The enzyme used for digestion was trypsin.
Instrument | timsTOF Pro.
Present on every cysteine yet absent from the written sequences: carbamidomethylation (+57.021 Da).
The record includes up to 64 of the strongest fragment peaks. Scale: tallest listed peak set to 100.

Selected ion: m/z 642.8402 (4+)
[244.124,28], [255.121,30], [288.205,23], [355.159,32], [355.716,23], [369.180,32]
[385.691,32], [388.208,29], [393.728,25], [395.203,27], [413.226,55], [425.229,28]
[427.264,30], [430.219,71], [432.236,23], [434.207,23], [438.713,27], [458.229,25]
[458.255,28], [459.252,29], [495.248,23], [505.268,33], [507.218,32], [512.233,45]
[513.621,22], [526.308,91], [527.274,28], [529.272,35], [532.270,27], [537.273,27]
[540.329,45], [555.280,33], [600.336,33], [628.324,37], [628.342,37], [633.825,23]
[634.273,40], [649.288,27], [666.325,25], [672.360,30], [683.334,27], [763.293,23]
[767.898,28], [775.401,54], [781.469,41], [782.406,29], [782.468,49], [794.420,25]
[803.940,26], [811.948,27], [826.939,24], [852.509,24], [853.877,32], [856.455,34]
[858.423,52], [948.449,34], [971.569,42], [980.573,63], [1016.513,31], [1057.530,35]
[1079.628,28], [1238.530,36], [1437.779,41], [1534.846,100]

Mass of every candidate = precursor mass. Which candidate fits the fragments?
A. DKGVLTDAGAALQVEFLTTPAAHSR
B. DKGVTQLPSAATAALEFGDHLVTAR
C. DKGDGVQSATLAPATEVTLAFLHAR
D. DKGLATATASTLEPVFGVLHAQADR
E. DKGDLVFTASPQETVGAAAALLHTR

It's E: DKGDLVFTASPQETVGAAAALLHTR.

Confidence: 0.99
Labelled peaks: 355.159 = internal PQE; 355.716 = y(6)²⁺; 388.208 = b(7)²⁺; 413.226 = y(3); 430.219 = b(8)-NH3²⁺; 458.229 = internal QETV; 512.233 = b(5)-NH3; 526.308 = y(4); 529.272 = b(5); 540.329 = y(11)²⁺; 555.280 = internal PQETV; 600.336 = a(6); 628.324 = b(6); 775.401 = b(7); 781.469 = y(7); 852.509 = y(8); 858.423 = b(8)-H2O; 980.573 = y(10); 1016.513 = b(10)-H2O; 1079.628 = y(11); 1437.779 = y(14); 1534.846 = y(15)